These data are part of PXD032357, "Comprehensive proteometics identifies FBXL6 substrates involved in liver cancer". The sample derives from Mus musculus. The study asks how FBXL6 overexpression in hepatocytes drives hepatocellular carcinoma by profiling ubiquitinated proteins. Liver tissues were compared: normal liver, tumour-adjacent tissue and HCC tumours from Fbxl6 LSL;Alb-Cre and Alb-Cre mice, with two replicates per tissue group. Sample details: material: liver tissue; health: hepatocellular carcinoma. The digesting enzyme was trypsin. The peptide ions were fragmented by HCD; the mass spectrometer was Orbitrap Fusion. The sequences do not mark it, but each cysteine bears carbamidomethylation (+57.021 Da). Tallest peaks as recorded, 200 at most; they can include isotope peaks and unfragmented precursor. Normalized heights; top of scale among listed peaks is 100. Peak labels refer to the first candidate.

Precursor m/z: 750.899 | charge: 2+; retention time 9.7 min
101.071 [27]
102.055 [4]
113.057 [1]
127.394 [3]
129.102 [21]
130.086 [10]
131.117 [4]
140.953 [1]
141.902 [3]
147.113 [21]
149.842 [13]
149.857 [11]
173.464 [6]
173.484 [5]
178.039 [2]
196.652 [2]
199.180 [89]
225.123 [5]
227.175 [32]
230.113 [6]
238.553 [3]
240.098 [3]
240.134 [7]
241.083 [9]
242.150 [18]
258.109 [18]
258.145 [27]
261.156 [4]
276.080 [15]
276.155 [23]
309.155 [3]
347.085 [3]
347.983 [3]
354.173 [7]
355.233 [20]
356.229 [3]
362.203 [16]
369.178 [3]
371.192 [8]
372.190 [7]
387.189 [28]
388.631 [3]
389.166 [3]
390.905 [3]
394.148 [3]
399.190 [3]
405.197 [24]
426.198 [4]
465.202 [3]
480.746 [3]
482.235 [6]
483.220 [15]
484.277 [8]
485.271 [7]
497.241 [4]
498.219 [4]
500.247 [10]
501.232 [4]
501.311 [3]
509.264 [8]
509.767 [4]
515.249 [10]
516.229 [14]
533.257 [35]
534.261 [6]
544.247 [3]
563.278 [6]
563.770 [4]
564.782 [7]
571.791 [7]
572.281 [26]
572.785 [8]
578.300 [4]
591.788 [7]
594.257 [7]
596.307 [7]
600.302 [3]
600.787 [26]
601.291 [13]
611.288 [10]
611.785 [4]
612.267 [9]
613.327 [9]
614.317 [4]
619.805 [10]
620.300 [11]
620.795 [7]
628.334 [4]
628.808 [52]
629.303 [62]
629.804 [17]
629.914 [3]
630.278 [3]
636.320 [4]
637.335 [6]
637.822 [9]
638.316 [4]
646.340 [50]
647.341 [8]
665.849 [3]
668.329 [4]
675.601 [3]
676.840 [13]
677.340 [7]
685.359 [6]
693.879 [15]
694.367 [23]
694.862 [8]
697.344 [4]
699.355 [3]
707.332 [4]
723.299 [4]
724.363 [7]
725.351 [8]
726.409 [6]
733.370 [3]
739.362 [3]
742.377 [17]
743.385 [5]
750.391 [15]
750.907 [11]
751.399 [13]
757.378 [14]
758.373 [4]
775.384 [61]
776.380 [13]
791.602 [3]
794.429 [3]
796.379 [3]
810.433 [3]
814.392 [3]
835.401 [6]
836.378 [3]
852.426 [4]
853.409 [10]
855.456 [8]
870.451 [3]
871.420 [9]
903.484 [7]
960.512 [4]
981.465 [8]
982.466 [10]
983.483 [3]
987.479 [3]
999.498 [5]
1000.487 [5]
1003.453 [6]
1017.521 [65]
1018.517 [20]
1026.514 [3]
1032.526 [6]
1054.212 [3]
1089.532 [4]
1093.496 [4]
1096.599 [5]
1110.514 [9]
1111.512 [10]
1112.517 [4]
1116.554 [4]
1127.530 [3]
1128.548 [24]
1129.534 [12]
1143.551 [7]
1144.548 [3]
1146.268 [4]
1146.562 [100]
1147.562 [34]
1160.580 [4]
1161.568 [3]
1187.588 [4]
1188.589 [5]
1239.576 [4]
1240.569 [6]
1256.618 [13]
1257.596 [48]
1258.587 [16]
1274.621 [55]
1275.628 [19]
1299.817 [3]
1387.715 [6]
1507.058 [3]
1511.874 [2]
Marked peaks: 147.113 = y_1 +K | 276.155 = y_2 +E | 405.197 = y_3 +E | 533.257 = y_4 +Q | 646.340 = y_5 +L | 775.384 = y_6 +E | 1017.521 = y_7 +K[GG] | 509.264 = y_7^2 | 1146.562 = y_8 +E | 1274.621 = y_9 +Q | 1387.715 = y_10 +L | 227.175 = b_2 +LL | 355.233 = b_3 +Q | 484.277 = b_4 +E | 726.409 = b_5 +K[GG] | 855.456 = b_6 +E | 1096.599 = b_8 +LQ | 613.327 = b_9^2 +E | 129.102 = y_1-H2O | 130.086 = y_1-NH3 | 258.145 = y_2-H2O | 387.189 = y_3-H2O | 515.249 = y_4-H2O | 516.229 = y_4-NH3 | 628.334 = y_5-H2O | 757.378 = y_6-H2O | 1000.487 = y_7-NH3 | 1128.548 = y_8-H2O | 1129.534 = y_8-NH3 | 564.782 = y_8-H2O^2 | 1256.618 = y_9-H2O | 1257.596 = y_9-NH3 | 628.808 = y_9-H2O^2 | 199.180 = a_2 | 230.113 = int. QE-CO | 240.098 = int. QE-H2O | 242.150 = int. LQ | 258.109 = int. QE | 371.192 = int. LQE | 372.190 = int. EK[GG] | 482.235 = int. QEK[GG]-H2O | 483.220 = int. EK[GG]E-H2O | 485.271 = int. K[GG]EL | 500.247 = int. QEK[GG] | 501.232 = int. EK[GG]E | 614.317 = int. EK[GG]EL | 101.071 = imm Q | 102.055 = imm E | 509.767 = y_7^2 13C | 534.261 = y_4 13C | 647.341 = y_5 13C | 776.380 = y_6 13C | 1018.517 = y_7 13C | 1147.562 = y_8 13C | 1275.628 = y_9 13C
Sequence: LLQEK[GG]ELQEEK
ID confidence: near certain, 99%
Mods: a diglycine remnant of ubiquitin on K5
Theoretical neutral mass: 1499.7831 Da
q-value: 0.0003
Organism: Mus musculus
Precursor neutral mass: 1499.783 Da
Order not fixed by the main ion series: none